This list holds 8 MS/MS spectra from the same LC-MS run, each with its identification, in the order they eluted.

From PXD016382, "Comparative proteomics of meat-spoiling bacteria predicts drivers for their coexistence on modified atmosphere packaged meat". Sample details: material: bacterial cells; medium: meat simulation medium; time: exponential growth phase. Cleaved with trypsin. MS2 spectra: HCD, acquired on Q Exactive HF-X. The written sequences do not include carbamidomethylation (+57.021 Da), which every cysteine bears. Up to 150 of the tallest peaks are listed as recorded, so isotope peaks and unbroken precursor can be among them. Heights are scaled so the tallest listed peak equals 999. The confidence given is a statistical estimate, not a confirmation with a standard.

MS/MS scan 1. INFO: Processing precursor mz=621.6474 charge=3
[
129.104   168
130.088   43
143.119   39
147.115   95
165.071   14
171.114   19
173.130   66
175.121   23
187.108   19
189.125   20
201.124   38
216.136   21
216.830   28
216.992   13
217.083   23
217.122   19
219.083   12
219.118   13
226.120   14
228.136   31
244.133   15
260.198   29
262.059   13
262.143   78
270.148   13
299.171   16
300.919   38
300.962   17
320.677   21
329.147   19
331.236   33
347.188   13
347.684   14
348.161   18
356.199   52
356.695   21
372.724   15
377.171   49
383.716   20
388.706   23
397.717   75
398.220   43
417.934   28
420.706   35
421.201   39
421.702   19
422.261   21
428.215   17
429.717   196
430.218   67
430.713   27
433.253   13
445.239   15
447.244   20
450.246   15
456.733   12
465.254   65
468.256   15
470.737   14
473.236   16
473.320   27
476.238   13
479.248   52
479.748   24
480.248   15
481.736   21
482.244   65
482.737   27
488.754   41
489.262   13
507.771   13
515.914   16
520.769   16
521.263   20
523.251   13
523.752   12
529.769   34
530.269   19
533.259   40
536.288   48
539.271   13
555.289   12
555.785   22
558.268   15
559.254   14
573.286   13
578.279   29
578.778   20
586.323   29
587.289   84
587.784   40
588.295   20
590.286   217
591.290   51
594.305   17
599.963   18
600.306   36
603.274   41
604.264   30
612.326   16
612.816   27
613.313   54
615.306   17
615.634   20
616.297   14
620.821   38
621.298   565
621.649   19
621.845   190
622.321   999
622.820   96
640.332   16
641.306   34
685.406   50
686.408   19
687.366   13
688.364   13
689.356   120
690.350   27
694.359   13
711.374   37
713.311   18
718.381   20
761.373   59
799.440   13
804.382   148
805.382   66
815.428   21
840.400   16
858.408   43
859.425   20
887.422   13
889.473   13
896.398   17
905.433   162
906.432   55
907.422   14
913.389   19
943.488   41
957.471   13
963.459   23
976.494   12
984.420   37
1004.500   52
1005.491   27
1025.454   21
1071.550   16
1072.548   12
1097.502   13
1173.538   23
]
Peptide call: KTTHTAAM(ox)VTDVGGVDDK with an M+1 precursor (0.99)
Calculated mass: 1860.8887 Da; Organism: Carnobacterium maltaromaticum
Fragment matches:
y1 147.12
y2 262.14
y3 377.17
y4 476.24
y5 533.26
y6 590.29
y7 689.36
y8 804.38
y9 905.43
y10 1004.50
b4 468.26
b6(2+) 320.68
b7 711.37
b7(2+) 356.20
b8 858.41
b8(2+) 429.72
b9(2+) 479.25
b10(2+) 529.77
b11(2+) 587.29
y1-H2O 129.10
y1-NH3 130.09
y2-H2O 244.13
y9-H2O 887.42
y12-NH3(2+) 603.27
b4-H2O 450.25
b4-NH3(2+) 226.12
b7-NH3 694.36
b7-H2O(2+) 347.19
b7-NH3(2+) 347.68
b8-H2O 840.40
b8-H2O(2+) 420.71
b8-NH3(2+) 421.20
b9-NH3(2+) 470.74
b10-H2O(2+) 520.77
b10-NH3(2+) 521.26
b11-H2O(2+) 578.28
precursor-H2O(3+) 615.31
VT-CO internal 173.13
VT internal 201.12
TD internal 217.08
AM(ox) internal 219.08
DVGG internal 329.15
M(ox)VT internal 348.16
b8-NH3(2+) iso1 421.70
b8(2+) iso1 430.22
b9(2+) iso1 479.75
b9(2+) iso2 480.25
b10(2+) iso1 530.27
b11-H2O(2+) iso1 578.78
y6 iso1 591.29
y8 iso1 805.38
y9 iso1 906.43

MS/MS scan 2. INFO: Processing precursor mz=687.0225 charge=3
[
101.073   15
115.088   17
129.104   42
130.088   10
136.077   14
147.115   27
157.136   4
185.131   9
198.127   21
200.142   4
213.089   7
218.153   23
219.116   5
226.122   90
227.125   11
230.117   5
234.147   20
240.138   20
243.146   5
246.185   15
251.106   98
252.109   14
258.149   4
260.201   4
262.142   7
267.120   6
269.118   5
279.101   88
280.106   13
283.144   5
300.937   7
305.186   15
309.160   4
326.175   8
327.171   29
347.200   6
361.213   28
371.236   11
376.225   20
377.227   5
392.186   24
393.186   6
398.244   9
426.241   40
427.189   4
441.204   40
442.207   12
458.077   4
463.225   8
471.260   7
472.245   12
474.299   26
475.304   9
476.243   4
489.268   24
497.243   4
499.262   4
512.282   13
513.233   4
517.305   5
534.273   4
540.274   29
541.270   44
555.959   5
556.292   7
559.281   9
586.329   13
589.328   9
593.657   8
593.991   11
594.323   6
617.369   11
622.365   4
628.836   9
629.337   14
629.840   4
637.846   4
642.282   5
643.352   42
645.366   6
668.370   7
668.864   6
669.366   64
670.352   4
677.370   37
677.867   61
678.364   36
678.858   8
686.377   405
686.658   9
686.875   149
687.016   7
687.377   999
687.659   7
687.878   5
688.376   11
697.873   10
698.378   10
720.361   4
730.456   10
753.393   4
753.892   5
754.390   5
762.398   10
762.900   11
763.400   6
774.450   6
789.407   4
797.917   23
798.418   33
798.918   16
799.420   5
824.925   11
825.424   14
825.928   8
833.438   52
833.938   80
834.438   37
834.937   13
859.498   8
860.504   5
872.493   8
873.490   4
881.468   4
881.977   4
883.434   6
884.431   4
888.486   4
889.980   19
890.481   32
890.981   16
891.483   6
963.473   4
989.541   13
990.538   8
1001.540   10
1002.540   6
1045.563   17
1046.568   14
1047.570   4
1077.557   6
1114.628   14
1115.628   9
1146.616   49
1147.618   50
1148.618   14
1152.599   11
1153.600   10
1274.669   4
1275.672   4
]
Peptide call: DYIAAENKYTNGKLEEAK with an M+2 precursor (0.99)
Calculated mass: 2056.0113 Da; Organism: Carnobacterium maltaromaticum
Fragment matches:
y1 147.12
y2 218.15
y3 347.20
y4 476.24
y5 589.33
y7 774.45
y8 888.49
y9 989.54
y10 1152.60
y12(2+) 697.87
y13(2+) 762.40
y14(2+) 797.92
y15(2+) 833.44
y15(3+) 555.96
y16(2+) 889.98
y16(3+) 593.66
b2 279.10
b3 392.19
b4 463.23
y1-H2O 129.10
y1-NH3 130.09
y2-H2O 200.14
y13-H2O(2+) 753.39
y13-NH3(2+) 753.89
y14-NH3(2+) 789.41
y15-NH3(2+) 824.93
y16-NH3(2+) 881.47
a2 251.11
KLE internal 371.24
imm(Y) 136.08
a2 iso1 252.11
b2 iso1 280.11
b3 iso1 393.19
y15(3+) iso1 556.29
y16(3+) iso1 593.99
y16(3+) iso2 594.32
y12(2+) iso1 698.38
y13-NH3(2+) iso1 754.39
y13(2+) iso1 762.90
y13(2+) iso2 763.40
y14(2+) iso1 798.42
y14(2+) iso2 798.92
y14(2+) iso3 799.42
y15-NH3(2+) iso1 825.42
y15-NH3(2+) iso2 825.93
y15(2+) iso1 833.94
y15(2+) iso2 834.44
y15(2+) iso3 834.94
y16-NH3(2+) iso1 881.98
y16(2+) iso1 890.48
y16(2+) iso2 890.98
y16(2+) iso3 891.48
y9 iso1 990.54
y10 iso1 1153.60

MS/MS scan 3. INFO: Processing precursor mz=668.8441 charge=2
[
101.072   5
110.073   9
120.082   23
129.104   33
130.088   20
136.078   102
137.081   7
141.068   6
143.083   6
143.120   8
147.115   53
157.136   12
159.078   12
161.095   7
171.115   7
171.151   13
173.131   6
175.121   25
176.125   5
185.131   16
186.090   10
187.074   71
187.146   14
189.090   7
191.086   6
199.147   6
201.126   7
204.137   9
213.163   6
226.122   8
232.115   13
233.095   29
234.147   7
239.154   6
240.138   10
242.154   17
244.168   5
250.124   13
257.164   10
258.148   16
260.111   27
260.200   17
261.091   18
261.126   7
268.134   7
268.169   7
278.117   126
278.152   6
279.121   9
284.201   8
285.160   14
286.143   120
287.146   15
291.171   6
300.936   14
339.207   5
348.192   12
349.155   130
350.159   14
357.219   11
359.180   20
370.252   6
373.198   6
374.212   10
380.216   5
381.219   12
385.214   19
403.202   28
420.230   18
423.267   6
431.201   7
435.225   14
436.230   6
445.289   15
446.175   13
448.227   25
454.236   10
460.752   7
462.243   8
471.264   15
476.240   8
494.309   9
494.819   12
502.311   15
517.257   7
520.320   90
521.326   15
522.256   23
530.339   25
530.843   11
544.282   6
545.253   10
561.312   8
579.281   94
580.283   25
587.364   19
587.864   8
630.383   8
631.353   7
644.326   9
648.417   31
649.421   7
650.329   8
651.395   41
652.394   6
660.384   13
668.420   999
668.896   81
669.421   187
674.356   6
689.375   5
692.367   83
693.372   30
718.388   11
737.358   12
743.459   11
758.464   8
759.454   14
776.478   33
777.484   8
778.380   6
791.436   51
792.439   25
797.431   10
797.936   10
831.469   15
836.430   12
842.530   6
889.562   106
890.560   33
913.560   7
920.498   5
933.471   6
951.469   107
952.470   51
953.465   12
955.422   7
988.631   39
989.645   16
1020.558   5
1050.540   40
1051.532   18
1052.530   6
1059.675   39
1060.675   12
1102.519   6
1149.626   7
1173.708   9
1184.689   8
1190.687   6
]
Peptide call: GEVVCVIGSSGSGK with an M+1 precursor (0.99)
Calculated mass: 1334.6500 Da; Organism: Carnobacterium maltaromaticum
Fragment matches:
y1 147.12
y2 204.14
y3 291.17
y4 348.19
y5 435.23
y6 522.26
y7 579.28
y8 692.37
y9 791.44
y10 951.47
y10(2+) 476.24
y11 1050.54
b2 187.07
b3 286.14
b4 385.21
y1-H2O 129.10
y1-NH3 130.09
y8-H2O 674.36
y11-NH3(2+) 517.26
b3-H2O 268.13
a2 159.08
a3 258.15
a4 357.22
VVC internal 359.18
CVI internal 373.20
b3 iso1 287.15
y5 iso1 436.23
y7 iso1 580.28
y8 iso1 693.37
y9 iso1 792.44
y10 iso1 952.47
y10 iso2 953.47

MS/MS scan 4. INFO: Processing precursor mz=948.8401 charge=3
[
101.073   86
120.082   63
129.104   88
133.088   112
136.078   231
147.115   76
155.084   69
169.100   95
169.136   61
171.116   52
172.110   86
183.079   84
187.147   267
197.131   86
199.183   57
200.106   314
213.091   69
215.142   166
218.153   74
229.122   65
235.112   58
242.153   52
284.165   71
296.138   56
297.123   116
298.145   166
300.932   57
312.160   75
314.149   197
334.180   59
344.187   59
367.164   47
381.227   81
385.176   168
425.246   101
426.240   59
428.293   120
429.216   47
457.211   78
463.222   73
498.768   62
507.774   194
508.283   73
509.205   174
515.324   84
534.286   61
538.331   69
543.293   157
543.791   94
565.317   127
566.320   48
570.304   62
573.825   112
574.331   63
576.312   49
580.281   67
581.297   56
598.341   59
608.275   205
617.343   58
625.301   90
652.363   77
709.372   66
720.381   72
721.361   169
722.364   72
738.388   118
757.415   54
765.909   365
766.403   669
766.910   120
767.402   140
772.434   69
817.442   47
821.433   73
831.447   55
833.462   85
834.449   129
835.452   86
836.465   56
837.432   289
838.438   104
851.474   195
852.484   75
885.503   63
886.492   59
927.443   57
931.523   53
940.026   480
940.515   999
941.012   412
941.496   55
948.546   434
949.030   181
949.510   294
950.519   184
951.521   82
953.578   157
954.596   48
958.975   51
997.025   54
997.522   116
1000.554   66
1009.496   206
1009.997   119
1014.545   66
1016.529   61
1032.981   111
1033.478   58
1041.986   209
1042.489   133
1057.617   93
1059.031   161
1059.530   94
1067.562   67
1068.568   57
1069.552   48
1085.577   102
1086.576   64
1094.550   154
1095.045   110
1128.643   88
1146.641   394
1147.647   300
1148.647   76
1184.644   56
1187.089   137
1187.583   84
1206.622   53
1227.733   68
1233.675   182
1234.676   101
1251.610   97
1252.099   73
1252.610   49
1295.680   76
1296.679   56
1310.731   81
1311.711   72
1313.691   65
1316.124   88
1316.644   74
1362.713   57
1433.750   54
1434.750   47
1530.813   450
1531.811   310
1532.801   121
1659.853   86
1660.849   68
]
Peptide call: QANPDVLIYAVEPAESPVLAGGSPSPHK with an M+1 precursor (0.99)
Calculated mass: 2842.4501 Da; Organism: Carnobacterium maltaromaticum
Fragment matches:
y1 147.12
y3 381.23
y5 565.32
y7 709.37
y9 837.43
y12 1146.64
y12(2+) 573.83
y13 1233.68
y13(2+) 617.34
y14 1362.71
y15 1433.75
y16 1530.81
y16(2+) 765.91
y17 1659.85
y20(2+) 997.03
b2 200.11
b3 314.15
b6 625.30
b7 738.39
b8 851.47
b9 1014.55
b10 1085.58
b11 1184.64
b12 1313.69
y1-H2O 129.10
y17-H2O(2+) 821.43
b2-NH3 183.08
b3-H2O 296.14
b3-NH3 297.12
b5-NH3 509.21
b6-NH3 608.28
b7-H2O 720.38
b7-NH3 721.36
b8-H2O 833.46
b8-NH3 834.45
b10-H2O 1067.56
b12-H2O 1295.68
a1 101.07
a2 172.11
LAG internal 242.15
SPV internal 284.17
EPA internal 298.15
PDV internal 312.16
YAV internal 334.18
PAES internal 385.18
PDVL internal 425.25
YAVE internal 463.22
PDVLI internal 538.33
PAESPV internal 581.30
imm(Y) 136.08
y5 iso1 566.32
y12(2+) iso1 574.33
b7-NH3 iso1 722.36
b8-NH3 iso1 835.45
y9 iso1 838.44
b8 iso1 852.48
y20(2+) iso1 997.52
b10-H2O iso1 1068.57
b10 iso1 1086.58
y12 iso1 1147.65
y12 iso2 1148.65
y13 iso1 1234.68
b12-H2O iso1 1296.68
y15 iso1 1434.75
y16 iso1 1531.81
y17 iso1 1660.85

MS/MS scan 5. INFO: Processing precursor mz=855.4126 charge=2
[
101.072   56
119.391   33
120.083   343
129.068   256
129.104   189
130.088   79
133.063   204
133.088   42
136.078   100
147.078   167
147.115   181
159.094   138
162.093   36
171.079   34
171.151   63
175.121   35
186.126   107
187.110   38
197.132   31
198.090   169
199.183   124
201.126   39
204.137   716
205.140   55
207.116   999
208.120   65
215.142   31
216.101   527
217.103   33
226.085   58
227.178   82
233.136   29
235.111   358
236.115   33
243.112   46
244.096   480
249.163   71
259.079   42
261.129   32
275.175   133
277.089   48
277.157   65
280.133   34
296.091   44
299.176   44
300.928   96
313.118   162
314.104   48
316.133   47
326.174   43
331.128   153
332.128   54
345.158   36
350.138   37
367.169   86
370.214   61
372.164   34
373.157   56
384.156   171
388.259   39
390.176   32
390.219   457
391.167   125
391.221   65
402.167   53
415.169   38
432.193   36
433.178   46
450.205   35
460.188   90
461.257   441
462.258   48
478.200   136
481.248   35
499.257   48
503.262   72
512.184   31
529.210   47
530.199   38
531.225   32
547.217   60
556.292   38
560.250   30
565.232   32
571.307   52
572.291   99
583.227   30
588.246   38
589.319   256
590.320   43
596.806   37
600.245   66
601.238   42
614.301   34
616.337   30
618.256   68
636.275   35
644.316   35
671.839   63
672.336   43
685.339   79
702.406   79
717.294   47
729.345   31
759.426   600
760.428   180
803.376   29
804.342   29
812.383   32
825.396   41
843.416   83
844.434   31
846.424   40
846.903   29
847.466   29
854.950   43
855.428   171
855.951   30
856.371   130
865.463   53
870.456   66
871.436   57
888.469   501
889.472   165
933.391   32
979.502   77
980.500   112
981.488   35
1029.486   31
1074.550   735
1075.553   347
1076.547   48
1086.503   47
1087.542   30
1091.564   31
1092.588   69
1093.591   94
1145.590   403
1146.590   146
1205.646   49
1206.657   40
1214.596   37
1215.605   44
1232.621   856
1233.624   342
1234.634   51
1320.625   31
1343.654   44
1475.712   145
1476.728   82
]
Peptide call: SFN(deam)QSAWEGLQAWGK (0.99)
Calculated mass: 1708.7845 Da
Fragment matches:
y1 147.12
y2 204.14
y3 390.22
y4 461.26
y5 589.32
y6 702.41
y7 759.43
y8 888.47
y9 1074.55
y10 1145.59
y11 1232.62
y13 1475.71
b2 235.11
b3 350.14
b4 478.20
b5 565.23
b6 636.28
y1-H2O 129.10
y1-NH3 130.09
y2-H2O 186.13
y2-NH3 187.11
y5-NH3 572.29
y8-H2O 870.46
y8-NH3 871.44
y11-NH3 1215.61
y12-NH3 1343.65
y12-H2O(2+) 671.84
y14-NH3(2+) 803.38
b4-H2O 460.19
b5-H2O 547.22
b6-H2O 618.26
b7-H2O 804.34
b8-H2O 933.39
a2 207.12
a4 450.21
precursor-NH3(2+) 846.90
QS-H2O internal 198.09
QS internal 216.10
N(deam)Q internal 244.10
GLQ internal 299.18
N(deam)QS-H2O internal 313.12
WE internal 316.13
N(deam)QS internal 331.13
SAW internal 345.16
GLQA internal 370.21
WEG internal 373.16
FN(deam)Q internal 391.17
N(deam)QSA internal 402.17
imm(Q) 101.07
imm(F) 120.08
imm(W) 159.09
y2 iso1 205.14
a2 iso1 208.12
QS internal iso1 217.10
b2 iso1 236.12
N(deam)QS internal iso1 332.13
y3 iso1 391.22
y4 iso1 462.26
y5 iso1 590.32
y12-H2O(2+) iso1 672.34
y7 iso1 760.43
y8 iso1 889.47
y9 iso1 1075.55
y9 iso2 1076.55
y10 iso1 1146.59
y11 iso1 1233.62
y11 iso2 1234.63
y13 iso1 1476.73

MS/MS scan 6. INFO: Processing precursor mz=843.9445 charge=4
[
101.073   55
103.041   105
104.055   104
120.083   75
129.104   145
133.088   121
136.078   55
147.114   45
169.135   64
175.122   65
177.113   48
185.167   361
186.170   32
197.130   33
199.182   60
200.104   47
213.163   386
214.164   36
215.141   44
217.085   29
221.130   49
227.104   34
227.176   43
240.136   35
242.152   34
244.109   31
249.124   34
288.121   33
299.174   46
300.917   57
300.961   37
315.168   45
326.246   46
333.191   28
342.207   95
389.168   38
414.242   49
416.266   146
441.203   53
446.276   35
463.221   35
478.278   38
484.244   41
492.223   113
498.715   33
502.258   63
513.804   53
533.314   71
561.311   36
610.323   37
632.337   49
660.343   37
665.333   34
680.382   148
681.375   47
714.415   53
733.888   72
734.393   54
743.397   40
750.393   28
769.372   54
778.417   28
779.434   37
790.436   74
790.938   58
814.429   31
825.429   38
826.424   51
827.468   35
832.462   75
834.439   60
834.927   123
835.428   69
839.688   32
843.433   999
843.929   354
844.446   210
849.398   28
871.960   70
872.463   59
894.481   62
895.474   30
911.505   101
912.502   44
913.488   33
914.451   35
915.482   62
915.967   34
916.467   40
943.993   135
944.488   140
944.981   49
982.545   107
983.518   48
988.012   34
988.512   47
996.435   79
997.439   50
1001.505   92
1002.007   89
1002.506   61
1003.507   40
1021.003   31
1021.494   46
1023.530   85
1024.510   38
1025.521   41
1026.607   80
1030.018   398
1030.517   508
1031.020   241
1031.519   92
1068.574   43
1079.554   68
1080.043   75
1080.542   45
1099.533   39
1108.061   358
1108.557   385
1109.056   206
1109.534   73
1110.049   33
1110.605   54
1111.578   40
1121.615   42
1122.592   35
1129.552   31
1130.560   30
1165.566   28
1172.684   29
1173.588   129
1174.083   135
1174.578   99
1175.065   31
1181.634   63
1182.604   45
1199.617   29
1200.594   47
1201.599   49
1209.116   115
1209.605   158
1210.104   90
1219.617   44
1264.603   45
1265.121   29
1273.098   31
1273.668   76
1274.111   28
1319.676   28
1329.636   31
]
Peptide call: IVLTTDALQAMGVGDGSYLFGGHHVTVTDGIAR with an M+1 precursor (0.99)
Calculated mass: 3370.6980 Da; Organism: Carnobacterium maltaromaticum
Fragment matches:
y1 175.12
y4 416.27
y6 632.34
y8 832.46
y10 1068.57
y13 1319.68
y13(2+) 660.34
y14(2+) 733.89
y15(2+) 790.44
y16(2+) 871.96
y17(2+) 915.48
y18(2+) 943.99
y19(2+) 1001.51
y20(2+) 1030.02
y21(2+) 1079.55
y22(2+) 1108.06
y23(2+) 1173.59
y24(2+) 1209.12
b2 213.16
b3 326.25
b7 714.42
b10 1026.61
y20-H2O(2+) 1021.00
y20-NH3(2+) 1021.49
y22-NH3(2+) 1099.53
y24-NH3(2+) 1200.59
y25-NH3(2+) 1264.60
a2 185.17
LT-H2O internal 197.13
QA internal 200.10
LT internal 215.14
TD internal 217.09
LQ internal 242.15
TDA internal 288.12
imm(Q) 101.07
imm(M) 104.06
imm(F) 120.08
imm(Y) 136.08
a2 iso1 186.17
b2 iso1 214.16
y14(2+) iso1 734.39
y15(2+) iso1 790.94
y16(2+) iso1 872.46
y18(2+) iso1 944.49
y19(2+) iso1 1002.01
y19(2+) iso2 1002.51
y20(2+) iso1 1030.52
y20(2+) iso2 1031.02
y20(2+) iso3 1031.52
y22(2+) iso1 1108.56
y22(2+) iso2 1109.06
y23(2+) iso1 1174.08
y23(2+) iso2 1174.58

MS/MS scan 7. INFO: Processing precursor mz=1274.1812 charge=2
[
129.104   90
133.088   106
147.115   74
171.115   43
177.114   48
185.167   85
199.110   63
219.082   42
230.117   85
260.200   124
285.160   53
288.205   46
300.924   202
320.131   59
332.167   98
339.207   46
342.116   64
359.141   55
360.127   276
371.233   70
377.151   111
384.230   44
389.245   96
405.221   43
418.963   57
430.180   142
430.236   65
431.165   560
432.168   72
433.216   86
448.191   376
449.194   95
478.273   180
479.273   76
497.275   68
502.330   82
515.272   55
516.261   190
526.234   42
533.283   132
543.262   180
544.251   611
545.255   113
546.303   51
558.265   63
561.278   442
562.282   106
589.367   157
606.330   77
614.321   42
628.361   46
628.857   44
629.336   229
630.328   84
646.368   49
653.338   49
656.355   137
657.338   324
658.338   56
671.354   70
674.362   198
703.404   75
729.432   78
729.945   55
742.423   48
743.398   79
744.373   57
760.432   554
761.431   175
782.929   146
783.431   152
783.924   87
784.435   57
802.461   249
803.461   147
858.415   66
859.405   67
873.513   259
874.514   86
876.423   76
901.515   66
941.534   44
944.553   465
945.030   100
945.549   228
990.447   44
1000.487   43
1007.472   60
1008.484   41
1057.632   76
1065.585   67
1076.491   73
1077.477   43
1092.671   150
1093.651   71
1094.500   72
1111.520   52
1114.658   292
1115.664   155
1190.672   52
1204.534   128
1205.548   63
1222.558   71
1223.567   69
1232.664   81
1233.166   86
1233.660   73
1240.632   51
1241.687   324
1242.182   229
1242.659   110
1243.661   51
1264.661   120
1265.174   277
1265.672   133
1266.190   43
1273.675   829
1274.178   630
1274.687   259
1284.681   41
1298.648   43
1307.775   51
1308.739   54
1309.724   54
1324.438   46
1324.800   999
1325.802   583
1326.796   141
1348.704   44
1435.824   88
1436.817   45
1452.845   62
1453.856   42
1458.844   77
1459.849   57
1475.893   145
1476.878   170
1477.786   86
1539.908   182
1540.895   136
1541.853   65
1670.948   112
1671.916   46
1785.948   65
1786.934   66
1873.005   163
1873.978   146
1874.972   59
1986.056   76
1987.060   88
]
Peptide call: QTM(ox)AIISDMSQPLGLAIGNSLEIK with an M+1 precursor (0.99)
Calculated mass: 2545.3132 Da; Organism: Carnobacterium maltaromaticum
Fragment matches:
y1 147.12
y2 260.20
y3 389.25
y4 502.33
y5 589.37
y6 703.40
y7 760.43
y8 873.51
y9 944.55
y10 1057.63
y11 1114.66
y13 1324.80
y14 1452.85
y15 1539.91
y16 1670.95
y17 1785.95
y18 1873.01
b2 230.12
b3 377.15
b4 448.19
b5 561.28
b6 674.36
b8 876.42
b9 1007.47
b10 1094.50
b11 1222.56
y1-H2O 129.10
y3-H2O 371.23
y7-H2O 742.42
y7-NH3 743.40
y13-NH3 1307.78
y14-NH3 1435.82
b3-H2O 359.14
b3-NH3 360.13
b4-H2O 430.18
b4-NH3 431.17
b5-CH4SO 497.28
b5-H2O 543.26
b5-NH3 544.25
b6-H2O 656.36
b6-NH3 657.34
b7-NH3 744.37
b8-H2O 858.42
b8-NH3 859.41
b9-NH3 990.45
b10-H2O 1076.49
b10-NH3 1077.48
b11-H2O 1204.53
a5 533.28
a6 646.37
precursor-CH4SO(2+) 1241.69
precursor-H2O(2+) 1264.66
precursor-NH3(2+) 1265.17
precursor(2+) 1273.68
LG internal 171.12
M(ox)A internal 219.08
IGN internal 285.16
TM(ox)A internal 320.13
M(ox)AI internal 332.17
QPL internal 339.21
TM(ox)AI internal 433.22
b4-NH3 iso1 432.17
b4 iso1 449.19
b5-NH3 iso1 545.26
b5 iso1 562.28
b6-NH3 iso1 658.34
y7 iso1 761.43
y8 iso1 874.51
y9 iso1 945.55
b9 iso1 1008.48
y11 iso1 1115.66
b11-H2O iso1 1205.55
b11 iso1 1223.57
precursor-CH4SO(2+) iso1 1242.18
precursor-NH3(2+) iso1 1265.67
precursor(2+) iso1 1274.18
precursor(2+) iso2 1274.69
y13 iso1 1325.80
y13 iso2 1326.80
y14-NH3 iso1 1436.82
y14 iso1 1453.86

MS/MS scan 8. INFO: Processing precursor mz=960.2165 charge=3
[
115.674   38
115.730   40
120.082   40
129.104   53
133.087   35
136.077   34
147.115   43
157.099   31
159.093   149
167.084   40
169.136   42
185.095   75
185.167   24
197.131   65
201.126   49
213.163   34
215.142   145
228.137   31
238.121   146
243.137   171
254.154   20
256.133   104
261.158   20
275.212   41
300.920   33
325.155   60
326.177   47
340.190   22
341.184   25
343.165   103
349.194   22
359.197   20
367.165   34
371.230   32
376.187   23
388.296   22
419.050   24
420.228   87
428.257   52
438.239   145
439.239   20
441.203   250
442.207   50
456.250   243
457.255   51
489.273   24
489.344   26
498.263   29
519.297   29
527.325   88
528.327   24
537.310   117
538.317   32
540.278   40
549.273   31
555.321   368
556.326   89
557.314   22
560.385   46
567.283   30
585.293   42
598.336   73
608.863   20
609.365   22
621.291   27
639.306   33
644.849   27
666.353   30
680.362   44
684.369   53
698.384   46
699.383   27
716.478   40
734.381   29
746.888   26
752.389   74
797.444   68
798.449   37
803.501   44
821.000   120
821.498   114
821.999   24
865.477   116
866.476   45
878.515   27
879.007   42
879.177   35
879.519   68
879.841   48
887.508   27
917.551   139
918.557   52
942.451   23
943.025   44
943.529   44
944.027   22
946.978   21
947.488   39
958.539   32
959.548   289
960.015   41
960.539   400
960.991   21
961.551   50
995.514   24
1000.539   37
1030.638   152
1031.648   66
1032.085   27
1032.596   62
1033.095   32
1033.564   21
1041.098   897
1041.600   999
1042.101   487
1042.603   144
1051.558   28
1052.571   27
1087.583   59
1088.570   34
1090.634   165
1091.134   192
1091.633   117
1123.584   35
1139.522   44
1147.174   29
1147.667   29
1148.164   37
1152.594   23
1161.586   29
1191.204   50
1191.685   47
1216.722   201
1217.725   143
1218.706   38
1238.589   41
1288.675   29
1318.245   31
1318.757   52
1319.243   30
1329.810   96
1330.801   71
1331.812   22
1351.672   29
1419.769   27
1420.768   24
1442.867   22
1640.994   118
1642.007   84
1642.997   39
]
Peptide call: IEPSASLVPVEDPTLLWINSGVATLKK with an M+1 precursor (0.99)
Calculated mass: 2876.5899 Da; Organism: Carnobacterium maltaromaticum
Fragment matches:
y1 147.12
y2 275.21
y3 388.30
y4 489.34
y5 560.39
y7 716.48
y8 803.50
y9 917.55
y10 1030.64
y11 1216.72
y11(2+) 608.86
y12 1329.81
y15 1640.99
y15(2+) 821.00
y16(2+) 878.52
y17(2+) 943.03
y19(2+) 1041.10
y20(2+) 1090.63
y21(2+) 1147.17
y25(2+) 1318.25
y25(3+) 879.18
b2 243.14
b3 340.19
b5 498.26
b6 585.29
b7 698.38
b8 797.44
y1-H2O 129.10
y19-H2O(2+) 1032.09
y19-NH3(2+) 1032.60
b6-H2O 567.28
b7-H2O 680.36
a2 215.14
GV internal 157.10
PS-H2O internal 167.08
VP-CO internal 169.14
PS internal 185.10
LV-CO internal 185.17
VP internal 197.13
SL internal 201.13
LV internal 213.16
IN internal 228.14
PSA-H2O internal 238.12
PSA internal 256.13
PVE internal 326.18
PSAS internal 343.17
SASL internal 359.20
ASLV internal 371.23
PVED internal 441.20
PSASL internal 456.25
PSASLV internal 555.32
PVEDPT internal 639.31
imm(W) 159.09
PVED internal iso1 442.21
PSASL internal iso1 457.26
PSASLV internal iso1 556.33
y11(2+) iso1 609.37
b7 iso1 699.38
b8 iso1 798.45
y15(2+) iso1 821.50
y15(2+) iso2 822.00
y25(3+) iso1 879.52
y9 iso1 918.56
y17(2+) iso1 943.53
y17(2+) iso2 944.03
y10 iso1 1031.65
y19-NH3(2+) iso1 1033.10
y19(2+) iso1 1041.60
y19(2+) iso2 1042.10
y19(2+) iso3 1042.60
y20(2+) iso1 1091.13
y20(2+) iso2 1091.63
y21(2+) iso1 1147.67
y21(2+) iso2 1148.16
y11 iso1 1217.73
y25(2+) iso1 1318.76
y15 iso1 1642.01
y15 iso2 1643.00